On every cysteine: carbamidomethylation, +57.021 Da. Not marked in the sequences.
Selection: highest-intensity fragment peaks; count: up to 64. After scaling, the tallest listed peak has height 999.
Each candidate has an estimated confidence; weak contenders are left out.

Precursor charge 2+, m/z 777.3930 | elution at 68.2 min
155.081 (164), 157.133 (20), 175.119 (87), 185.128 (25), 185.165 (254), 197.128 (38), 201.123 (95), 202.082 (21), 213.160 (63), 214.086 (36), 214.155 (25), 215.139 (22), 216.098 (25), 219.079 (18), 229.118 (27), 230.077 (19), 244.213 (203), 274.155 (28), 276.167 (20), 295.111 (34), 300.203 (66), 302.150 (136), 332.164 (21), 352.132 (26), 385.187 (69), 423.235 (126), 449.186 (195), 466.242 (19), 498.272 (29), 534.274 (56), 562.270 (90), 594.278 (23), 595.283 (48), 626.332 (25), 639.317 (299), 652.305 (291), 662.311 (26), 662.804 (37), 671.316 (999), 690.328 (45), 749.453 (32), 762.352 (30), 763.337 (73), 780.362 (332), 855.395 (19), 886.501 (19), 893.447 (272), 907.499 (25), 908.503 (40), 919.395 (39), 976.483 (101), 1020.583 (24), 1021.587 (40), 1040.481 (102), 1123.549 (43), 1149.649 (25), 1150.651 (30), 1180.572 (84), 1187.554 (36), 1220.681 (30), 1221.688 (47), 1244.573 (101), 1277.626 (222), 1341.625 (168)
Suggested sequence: VIPGFM(ox)IQGGDFTR (99%)
Monoisotopic mass: 1552.7708 Da
Mass error: +0.4 ppm
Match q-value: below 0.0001
Protein match: Peptidyl-prolyl cis-trans isomerase (EHI_128100, C4M525)
Stretches of unproven order: V1-I2, G10-D11
Fragment annotation:
175.119	y1+
276.167	y2+
423.235	y3+
595.283	y5+
652.305	y6+
780.362	y7+
893.447	y8+
1040.481	y9+
1187.554	y10+
594.278	y10++
1244.573	y11+
1341.625	y12+
671.316	y12++
213.160	b2+
762.352	y7-H2O+
763.337	y7-NH3+
976.483	y9-CH4SO+
1123.549	y10-CH4SO+
1180.572	y11-CH4SO+
1277.626	y12-CH4SO+
639.317	y12-CH4SO++
662.311	y12-H2O++
662.804	y12-NH3++
185.165	a2+
155.081	int(PG)
230.077	int(GGD)
295.111	int(FM(ox))
302.150	int(PGF)
352.132	int(GFM(ox))
449.186	int(PGFM(ox))
562.270	int(PGFM(ox)I)
690.328	int(PGFM(ox)IQ)
Further peaks fit a co-eluting peptide: IAM(ox)AQLTNLLYQR/2 at m/z 775.92, with b2+ 185.128, b3+ 332.164, y3+ 466.242, y7+ 907.499, y8+ 1020.583

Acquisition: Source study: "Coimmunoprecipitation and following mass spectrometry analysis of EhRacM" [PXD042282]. The sample analysed here came from Entamoeba histolytica HM-1:IMSS. Sample conditions: strain: HM-1:IMSS; material: trophozoites; genotype: empty vector (pEhEx-HA mock); treatment: DSP crosslinking; medium: BIS medium; extract: anti-HA co-immunoprecipitation eluate. Enzyme used for proteolysis: trypsin. Analysis was carried out on Orbitrap Fusion Lumos.